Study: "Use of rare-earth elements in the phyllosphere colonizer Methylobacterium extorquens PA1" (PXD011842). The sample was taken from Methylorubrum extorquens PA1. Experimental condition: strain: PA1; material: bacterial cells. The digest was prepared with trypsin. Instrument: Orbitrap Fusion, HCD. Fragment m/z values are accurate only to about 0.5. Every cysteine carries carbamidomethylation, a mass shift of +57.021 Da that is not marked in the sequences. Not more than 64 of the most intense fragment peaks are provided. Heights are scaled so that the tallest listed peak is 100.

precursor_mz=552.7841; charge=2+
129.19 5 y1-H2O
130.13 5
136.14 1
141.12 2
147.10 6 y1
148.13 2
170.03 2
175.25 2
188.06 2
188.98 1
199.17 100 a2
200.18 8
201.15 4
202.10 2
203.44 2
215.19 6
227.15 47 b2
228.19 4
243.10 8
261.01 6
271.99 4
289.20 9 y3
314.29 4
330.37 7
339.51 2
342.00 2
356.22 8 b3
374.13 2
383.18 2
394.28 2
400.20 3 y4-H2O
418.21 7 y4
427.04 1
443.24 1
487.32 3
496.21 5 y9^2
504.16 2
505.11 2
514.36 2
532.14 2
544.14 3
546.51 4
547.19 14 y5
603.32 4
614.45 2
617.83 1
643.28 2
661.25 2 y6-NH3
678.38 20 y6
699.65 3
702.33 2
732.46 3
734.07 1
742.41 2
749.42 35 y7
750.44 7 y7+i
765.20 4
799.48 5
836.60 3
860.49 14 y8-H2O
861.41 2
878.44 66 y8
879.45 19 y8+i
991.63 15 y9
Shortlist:
* ILEAMEEAAK	0.99
Mods: none; Molecular formula: C47H81N11O17S; Monoisotopic mass: 1103.5533 Da; Backbone bonds with an ion: 8 of 9; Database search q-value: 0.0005; Observed mass: 1103.554 Da